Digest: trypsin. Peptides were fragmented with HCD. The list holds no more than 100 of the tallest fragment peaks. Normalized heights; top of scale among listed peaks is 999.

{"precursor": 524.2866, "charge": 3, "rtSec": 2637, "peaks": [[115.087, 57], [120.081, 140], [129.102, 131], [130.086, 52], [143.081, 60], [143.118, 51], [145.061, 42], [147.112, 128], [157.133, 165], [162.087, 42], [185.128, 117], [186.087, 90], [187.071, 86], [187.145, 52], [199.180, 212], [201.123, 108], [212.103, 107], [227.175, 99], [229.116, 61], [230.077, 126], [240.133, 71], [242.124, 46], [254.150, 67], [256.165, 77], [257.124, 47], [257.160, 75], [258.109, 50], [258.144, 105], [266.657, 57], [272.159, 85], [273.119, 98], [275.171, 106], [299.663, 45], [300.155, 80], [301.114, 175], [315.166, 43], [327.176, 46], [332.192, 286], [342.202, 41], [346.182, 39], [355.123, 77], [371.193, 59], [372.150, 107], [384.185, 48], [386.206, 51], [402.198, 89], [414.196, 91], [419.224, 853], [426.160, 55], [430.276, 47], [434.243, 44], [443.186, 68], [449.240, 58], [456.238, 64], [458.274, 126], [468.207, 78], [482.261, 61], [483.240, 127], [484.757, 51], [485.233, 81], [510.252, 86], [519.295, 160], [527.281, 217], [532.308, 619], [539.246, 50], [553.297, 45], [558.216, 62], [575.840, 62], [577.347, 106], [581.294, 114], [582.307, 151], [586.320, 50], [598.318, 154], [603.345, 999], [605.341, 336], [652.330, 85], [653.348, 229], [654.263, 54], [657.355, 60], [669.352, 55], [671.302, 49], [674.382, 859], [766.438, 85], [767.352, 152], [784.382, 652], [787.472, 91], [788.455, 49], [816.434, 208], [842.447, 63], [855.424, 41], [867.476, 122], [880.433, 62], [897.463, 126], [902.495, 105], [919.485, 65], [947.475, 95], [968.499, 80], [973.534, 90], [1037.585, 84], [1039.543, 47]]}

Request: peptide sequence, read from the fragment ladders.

Precursor: m/z 524.2866; charge: 3+; neutral mass: 1569.838 Da.

Reading the y ions from the C-terminus, with water plus a proton (19.018) as the start:
y1 147.112: +128.094 = K
y2 275.171: +128.059 = Q
y3 332.192: +57.021 = G
y4 419.224: +87.032 = S
y5 532.308: +113.084 = L/I
y6 603.345: +71.037 = A
y7 674.382: +71.037 = A
y8 787.472: +113.090 = L/I
y9 902.495: +115.023 = D
y10 973.534: +71.039 = A
How far from the last y ion to MH+? 597.31 = a gap, left open

b ions in order from the N-terminus, measured from a proton (1.007):
b2 227.175: +226.168 = a mass that would fit L/I + L/I
b3 342.202: +115.027 = D
b5 527.281: +185.079 = a gap (could be A + N, or G + Q, in either order)
b6 598.318: +71.037 = A
b7 669.352: +71.034 = A
b8 784.382: +115.030 = D
b9 897.463: +113.081 = L/I
b10 968.499: +71.036 = A
b11 1039.543: +71.044 = A

Partial sequence: (226.168 Da)D(185.079 Da)AADLAALSGQK. Each L may be isoleucine.

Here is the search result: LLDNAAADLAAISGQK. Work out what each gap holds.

226.168 Da is LL, whose residues add up to 226.168.
185.079 Da is NA, whose residues add up to 185.080.
Total: 1569.836 Da calculated, 1569.838 Da from the precursor.

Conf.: very high
Fragment assignments: y(1) = 147.11; y(2) = 275.17; y(3) = 332.19; y(4) = 419.22; y(5) = 532.31; y(5)^2+ = 266.66; y(6) = 603.35; y(7) = 674.38; y(8) = 787.47; y(9) = 902.50; y(10) = 973.53; b(2) = 227.18; b(3) = 342.20; b(5) = 527.28; b(6) = 598.32; b(7) = 669.35; b(8) = 784.38; b(9) = 897.46; b(10) = 968.50; b(11) = 1039.54; y(1)-18 = 129.10; y(1)-17 = 130.09; y(2)-18 = 257.16; y(2)-17 = 258.14; y(3)-17 = 315.17; y(4)-17 = 402.20; y(6)-17 = 586.32; y(7)-17 = 657.36; b(5)-17 = 510.25; b(6)-17 = 581.29; b(7)-17 = 652.33; b(8)-17 = 767.35; b(9)-17 = 880.43; a(2) = 199.18; internal-AA-28 = 115.09; internal-AA = 143.08; internal-SG = 145.06; internal-LA-28 = 157.13; internal-LA = 185.13; internal-NA = 186.09; internal-AD = 187.07; internal-IS = 201.12; internal-LD = 229.12; internal-DN = 230.08; internal-AIS-18 = 254.15; internal-LAA = 256.17; internal-NAA = 257.12; internal-AAD = 258.11; internal-AIS = 272.16; internal-SGQ = 273.12; internal-ADL = 300.16; internal-DNA = 301.11; internal-AADL = 371.19; internal-DNAA = 372.15; internal-ISGQ = 386.21; internal-LDNA = 414.20